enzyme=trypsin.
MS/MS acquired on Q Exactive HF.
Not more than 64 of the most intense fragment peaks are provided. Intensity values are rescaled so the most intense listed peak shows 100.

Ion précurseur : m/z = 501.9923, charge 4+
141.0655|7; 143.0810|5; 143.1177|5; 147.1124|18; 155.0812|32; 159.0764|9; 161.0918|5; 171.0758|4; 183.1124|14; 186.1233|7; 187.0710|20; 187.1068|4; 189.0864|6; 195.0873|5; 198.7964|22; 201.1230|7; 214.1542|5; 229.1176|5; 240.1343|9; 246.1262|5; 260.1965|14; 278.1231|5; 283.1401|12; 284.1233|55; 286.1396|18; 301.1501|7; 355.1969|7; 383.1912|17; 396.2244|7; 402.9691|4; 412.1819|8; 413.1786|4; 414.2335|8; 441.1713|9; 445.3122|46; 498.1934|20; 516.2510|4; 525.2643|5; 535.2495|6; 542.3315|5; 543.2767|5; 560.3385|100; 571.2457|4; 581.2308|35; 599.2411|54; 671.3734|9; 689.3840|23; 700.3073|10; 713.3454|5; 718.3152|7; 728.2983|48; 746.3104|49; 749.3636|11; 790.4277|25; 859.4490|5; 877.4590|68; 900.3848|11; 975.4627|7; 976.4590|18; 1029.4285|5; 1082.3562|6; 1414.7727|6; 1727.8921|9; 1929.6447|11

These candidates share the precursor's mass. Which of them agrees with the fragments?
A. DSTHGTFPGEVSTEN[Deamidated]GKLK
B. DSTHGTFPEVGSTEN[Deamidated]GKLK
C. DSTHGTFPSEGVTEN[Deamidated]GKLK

A fits best.

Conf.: 98%
Labelled peaks: y5 = 560.34, y8 = 877.46, internal PGE = 284.12, b6 = 599.24, b7 = 746.31, b7-18 = 728.30, y4 = 445.31, b6-18 = 581.23, internal PG = 155.08, y7 = 790.43, y6 = 689.38, internal GE = 187.07, b5 = 498.19, internal GEV = 286.14, y1 = 147.11, internal PGEV = 383.19, y2 = 260.20, b9 = 900.38, y6-18 = 671.37, b4 = 441.17, internal GT = 159.08, internal N[Deamidated]GKL = 414.23, internal N[Deamidated]GK = 301.15, internal EV-28 = 201.12, internal GT-18 = 141.07, a7 = 718.32, internal GK = 186.12, internal ST = 189.09, y8-18 = 859.45, b10 = 1029.43, internal EV = 229.12, internal HG = 195.09, internal ST-28 = 161.09, internal VS = 187.11, a6 = 571.25, b8-18(2+) = 413.18, internal ST-18 = 171.08